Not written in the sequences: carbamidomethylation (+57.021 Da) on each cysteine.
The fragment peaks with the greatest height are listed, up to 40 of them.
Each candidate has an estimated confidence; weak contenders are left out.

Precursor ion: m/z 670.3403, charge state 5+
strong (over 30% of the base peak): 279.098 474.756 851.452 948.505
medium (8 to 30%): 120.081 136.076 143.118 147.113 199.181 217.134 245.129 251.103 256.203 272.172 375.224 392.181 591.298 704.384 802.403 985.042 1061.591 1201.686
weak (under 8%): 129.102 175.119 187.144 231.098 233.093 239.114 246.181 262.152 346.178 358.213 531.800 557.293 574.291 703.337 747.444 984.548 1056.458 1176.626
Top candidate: [+42.0106]-YAEAGEGPISHLATTALQRYDLPFITDEVK [90%]
Modifications: acetylation on the N-terminus
Matched intensity: 73%
Protein match: Microsomal triglyceride transfer protein large subunit (MTTP, P55157)
Residues: 492-521
Matched peaks:
F immonium: 120.081
y1-H2O: 129.102
Y immonium: 136.076
y1: 147.113
internal PF-CO: 217.134
internal PF: 245.129
y2: 246.181
internal YD-CO: 251.103
internal YD: 279.098
internal LPF: 358.213
y3: 375.224
internal YDL: 392.181
y8^2+: 474.756
internal PFITD: 574.291
y5: 591.298
y6: 704.384
y7: 851.452
y8: 948.505
y9: 1061.591
y10: 1176.626

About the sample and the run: Organism: Homo sapiens. Experimental condition: clinical group: histologically normal; time: adult; material: liver; extract: SDS-PAGE gel protein fractionation; method: gel fractionation, LTQ Orbitrap Elite; fraction: 01. Proteins were subjected to digestion with trypsin. Ion dissociation was performed by HCD.